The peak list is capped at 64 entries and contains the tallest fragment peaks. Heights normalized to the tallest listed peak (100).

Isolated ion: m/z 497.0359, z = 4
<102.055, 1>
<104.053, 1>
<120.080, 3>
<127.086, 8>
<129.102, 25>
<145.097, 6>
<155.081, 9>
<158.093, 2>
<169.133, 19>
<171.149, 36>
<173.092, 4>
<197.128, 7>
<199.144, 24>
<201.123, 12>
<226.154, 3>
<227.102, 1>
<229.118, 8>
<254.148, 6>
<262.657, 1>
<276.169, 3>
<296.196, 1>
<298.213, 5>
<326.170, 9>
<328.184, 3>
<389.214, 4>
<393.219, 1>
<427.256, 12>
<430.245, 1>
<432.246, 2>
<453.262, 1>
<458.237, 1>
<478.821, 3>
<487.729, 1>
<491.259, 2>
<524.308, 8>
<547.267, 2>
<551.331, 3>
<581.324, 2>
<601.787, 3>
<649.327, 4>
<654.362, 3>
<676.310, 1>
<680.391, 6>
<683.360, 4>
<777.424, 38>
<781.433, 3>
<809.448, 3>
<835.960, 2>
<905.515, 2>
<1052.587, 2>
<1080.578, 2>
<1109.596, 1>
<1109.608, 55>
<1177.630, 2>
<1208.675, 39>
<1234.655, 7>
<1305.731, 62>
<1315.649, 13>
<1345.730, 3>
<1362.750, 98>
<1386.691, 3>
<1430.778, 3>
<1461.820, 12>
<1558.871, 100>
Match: VVVEPVGPVGFKPETFRK
Posterior probability: 0.99
Molecular formula: C94H149N23O24
Theoretical neutral mass: 1984.1146 Da
Intensity explained: 79%
Bonds covered: 12 of 17
Protein match: Large ribosomal subunit protein mL37 (MRPL37, Q9BZE1)
Position in protein: 396-413
Taxon: Homo sapiens
Residues whose order the peaks leave open: P13-E14, T15-K18
Identified fragments:
m/z 102.055: immonium E
m/z 120.080: immonium F
m/z 127.086: internal GP-28
m/z 129.102: y1-18
m/z 155.081: internal GP
m/z 169.133: internal PV-28
m/z 171.149: a2
m/z 197.128: internal PV
m/z 199.144: b2
m/z 201.123: internal VE-28
m/z 226.154: internal KP
m/z 227.102: internal EP
m/z 229.118: internal VE
m/z 254.148: internal PVG
m/z 276.169: y4^2
m/z 298.213: b3
m/z 326.170: internal VEP
m/z 328.184: internal VVE
m/z 389.214: y6^2
m/z 427.256: b4
m/z 430.245: internal GFKP
m/z 453.262: y7^2
m/z 524.308: b5
m/z 551.331: y4
m/z 680.391: b7
m/z 777.424: y6
m/z 905.515: y7
m/z 1052.587: y8
m/z 1109.608: y9
m/z 1208.675: y10
m/z 1345.730: y12-17
m/z 1362.750: y12
m/z 1461.820: y13
m/z 1558.871: y14

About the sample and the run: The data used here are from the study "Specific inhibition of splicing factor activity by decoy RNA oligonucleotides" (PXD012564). The specimen is from Homo sapiens. Experimental condition: strain: HEK293; material: nuclear extract; extract: biotinylated RNA oligonucleotide pull-down. The sample was digested using trypsin. Acquisition was done on Q Exactive. These are deconvoluted peaks, so an ion of higher charge, the precursor included, can appear at its 1+ m/z.